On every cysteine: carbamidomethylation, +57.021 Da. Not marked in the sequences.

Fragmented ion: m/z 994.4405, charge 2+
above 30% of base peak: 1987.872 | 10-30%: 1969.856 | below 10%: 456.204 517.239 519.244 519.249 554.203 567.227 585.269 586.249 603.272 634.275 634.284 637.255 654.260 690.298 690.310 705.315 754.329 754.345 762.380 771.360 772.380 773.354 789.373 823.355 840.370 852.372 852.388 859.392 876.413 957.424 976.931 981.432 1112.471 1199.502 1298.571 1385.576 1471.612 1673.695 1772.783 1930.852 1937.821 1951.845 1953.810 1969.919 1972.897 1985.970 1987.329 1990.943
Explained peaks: 519.25 y4, 634.28 y5 +D, 705.32 y6 +A, 852.39 y7 +F, 981.43 y8 +E, 1112.47 y9 +M, 1199.50 y10 +S, 1298.57 y11 +V, 1385.58 y12 +S, 1673.70 y15 +SNS, 1772.78 y16 +V, 603.27 b6, 690.31 b7 +S, 789.37 b8 +V, 876.41 b9 +S, 585.27 b6-H2O, 586.25 b6-NH3, 771.36 b8-H2O, 859.39 b9-NH3, 1987.87 p
Top candidate: QSVSNSSVSMEFADTENR
Chance of being right: 99%
Close rivals: none
Explained intensity: 70%
Bond coverage: 11 of 17
Observed mass: 1986.866 Da
Order not fixed by the main ion series: Q1-S2, S4-S6, T15-R18

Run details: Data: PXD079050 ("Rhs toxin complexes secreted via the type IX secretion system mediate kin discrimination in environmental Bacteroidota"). The sample derives from Chryseobacterium nematophagum. Recorded for this sample: material: culture supernatant (secreted proteins); genotype: wild type; time: overnight culture; extract: TCA precipitation. Digested with trypsin. The instrument used was timsTOF HT.